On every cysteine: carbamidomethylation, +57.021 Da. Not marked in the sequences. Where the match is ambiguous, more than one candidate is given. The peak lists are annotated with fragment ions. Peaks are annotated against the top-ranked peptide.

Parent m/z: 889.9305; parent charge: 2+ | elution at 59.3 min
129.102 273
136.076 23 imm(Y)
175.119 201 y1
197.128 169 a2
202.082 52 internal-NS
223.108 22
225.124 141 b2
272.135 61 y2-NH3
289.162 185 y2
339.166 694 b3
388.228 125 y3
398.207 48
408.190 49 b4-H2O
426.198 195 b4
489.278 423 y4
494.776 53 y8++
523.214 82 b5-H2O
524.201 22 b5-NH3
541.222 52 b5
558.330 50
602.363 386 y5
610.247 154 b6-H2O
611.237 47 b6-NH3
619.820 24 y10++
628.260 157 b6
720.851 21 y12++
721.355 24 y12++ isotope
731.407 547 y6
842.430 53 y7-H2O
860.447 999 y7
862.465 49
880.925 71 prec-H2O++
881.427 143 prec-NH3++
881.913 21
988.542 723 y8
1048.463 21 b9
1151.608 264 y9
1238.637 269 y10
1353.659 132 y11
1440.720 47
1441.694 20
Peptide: (pyro)-QLNSDSYKEELTVNR, probability 99%
Elemental formula: C75H119N21O29
Mass error: -1.0 ppm
Share of listed intensity explained: 93%
Bond coverage: 13 of 14
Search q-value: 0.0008
Stretches of unproven order: Q1-L2

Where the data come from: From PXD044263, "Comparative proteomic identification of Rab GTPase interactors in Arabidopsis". Organism(s): Arabidopsis thaliana. The study sought candidate interactors of post-Golgi Rab GTPases in Arabidopsis roots. GFP-tagged RAB-A5c, RAB-A2a and RAB-G3f were pulled down with anti-GFP beads from crosslinked microsomes, with untagged wild-type Col-0 plants as control, about three replicates per line. Interactor lists were ranked by comparing the proteomes. Experimental condition: strain: Col-0; material: roots; treatment: naphthyl acetic acid; dose: 5 µM; time: 3 days after treatment (17 days growth); medium: 0.3x Murashige and Skoog, 1% sucrose, liquid; extract: anti-GFP co-immunoprecipitation of crosslinked microsomes. Digestion was done with trypsin. The spectra were recorded on Q Exactive.